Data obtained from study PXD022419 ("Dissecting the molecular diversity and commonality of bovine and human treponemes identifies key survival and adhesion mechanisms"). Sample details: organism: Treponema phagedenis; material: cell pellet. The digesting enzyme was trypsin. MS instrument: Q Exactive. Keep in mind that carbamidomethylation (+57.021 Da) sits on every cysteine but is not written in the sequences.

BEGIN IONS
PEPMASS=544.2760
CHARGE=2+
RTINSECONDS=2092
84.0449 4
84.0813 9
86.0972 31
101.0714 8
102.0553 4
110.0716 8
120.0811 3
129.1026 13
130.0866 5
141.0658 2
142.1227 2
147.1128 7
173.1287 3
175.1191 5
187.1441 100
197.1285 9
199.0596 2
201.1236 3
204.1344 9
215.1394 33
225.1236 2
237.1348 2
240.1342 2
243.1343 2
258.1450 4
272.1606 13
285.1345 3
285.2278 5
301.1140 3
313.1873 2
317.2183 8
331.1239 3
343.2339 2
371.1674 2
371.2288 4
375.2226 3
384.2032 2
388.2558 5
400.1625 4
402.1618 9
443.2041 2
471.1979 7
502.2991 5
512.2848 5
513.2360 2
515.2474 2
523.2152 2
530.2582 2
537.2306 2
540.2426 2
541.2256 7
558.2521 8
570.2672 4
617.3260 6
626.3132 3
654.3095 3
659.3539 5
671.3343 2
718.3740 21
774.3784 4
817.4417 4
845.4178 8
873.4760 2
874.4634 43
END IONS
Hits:
1. ELADFHVEK	99%
Mods: none
Molecular formula: C49H74N12O16
Calculated monoisotopic mass: 1086.5346 Da
Precursor error: +2.6 ppm
Share of listed intensity explained: 35%
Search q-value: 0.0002
Measured neutral mass: 1086.537 Da
Order not fixed by the main ion series: E1-L2, V7-E8
Assigned peaks:
84.0449 immonium E-H2O
84.0813 immonium K-NH3
86.0972 immonium L/I
102.0553 a1
110.0716 immonium H
120.0811 immonium F
129.1026 y1-H2O
130.0866 y1-NH3
147.1128 y1
215.1394 a2
225.1236 b2-H2O
243.1343 b2
258.1450 y2-H2O
375.2226 y3
384.2032 int FHV
400.1625 int DFH
471.1979 int ADFH
512.2848 y4
558.2521 b5-H2O
659.3539 y5
774.3784 y6
845.4178 y7